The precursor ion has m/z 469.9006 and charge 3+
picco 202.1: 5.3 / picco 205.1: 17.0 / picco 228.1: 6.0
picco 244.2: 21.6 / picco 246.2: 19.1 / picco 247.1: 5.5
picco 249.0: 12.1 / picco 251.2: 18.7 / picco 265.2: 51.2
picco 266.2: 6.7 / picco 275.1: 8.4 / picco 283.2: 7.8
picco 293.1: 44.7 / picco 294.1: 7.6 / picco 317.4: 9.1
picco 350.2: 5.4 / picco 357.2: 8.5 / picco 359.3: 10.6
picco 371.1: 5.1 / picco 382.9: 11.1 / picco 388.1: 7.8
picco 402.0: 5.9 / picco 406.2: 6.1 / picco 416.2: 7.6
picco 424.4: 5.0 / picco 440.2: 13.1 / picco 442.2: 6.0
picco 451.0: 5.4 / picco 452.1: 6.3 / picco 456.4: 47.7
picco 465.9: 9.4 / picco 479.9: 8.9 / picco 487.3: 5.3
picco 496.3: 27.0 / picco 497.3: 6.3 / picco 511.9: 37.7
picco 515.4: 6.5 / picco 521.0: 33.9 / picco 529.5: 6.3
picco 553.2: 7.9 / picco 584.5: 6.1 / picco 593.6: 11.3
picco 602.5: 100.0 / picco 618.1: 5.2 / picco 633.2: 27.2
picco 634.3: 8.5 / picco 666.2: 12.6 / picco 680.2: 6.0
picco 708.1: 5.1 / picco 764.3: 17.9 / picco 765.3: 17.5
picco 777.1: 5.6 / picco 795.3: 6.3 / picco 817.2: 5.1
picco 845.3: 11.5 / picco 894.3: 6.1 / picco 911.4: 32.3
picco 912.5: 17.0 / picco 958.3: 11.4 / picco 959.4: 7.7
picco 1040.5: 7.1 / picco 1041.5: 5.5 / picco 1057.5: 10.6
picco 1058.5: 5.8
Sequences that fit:
1) GFYEFMHHLVK (99%)
Mods: none
Monoisotopic mass: 1406.6805 Da
Precursor mass error: -0.4 ppm
Intensity explained: 49%
Species: Bacillus subtilis
Explained peaks: 205.1 = b2 | 228.1 = y2-H2O | 246.2 = y2 | 317.4 = y5++ | 350.2 = b3-H2O | 359.3 = y3 | 382.9 = y6++ | 456.4 = y7++ | 496.3 = y4 | 511.9 = y8-H2O++ | 521.0 = y8++ | 602.5 = y9++ | 633.2 = y5 | 634.3 = y5 M+1 | 764.3 = y6 | 911.4 = y7 | 912.5 = y7 M+1 | 1040.5 = y8 | 1041.5 = y8 M+1

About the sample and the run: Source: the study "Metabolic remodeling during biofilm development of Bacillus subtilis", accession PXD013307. Sample source (organism): Bacillus subtilis subsp. subtilis NCIB 3610 = ATCC 6051 = DSM 10. Sample details: strain: NCIB 3610; material: pellicle biofilm cells; time: 28 h. The digest was prepared with trypsin. Frag. method: HCD. Fragment m/z values are accurate only to about 0.5.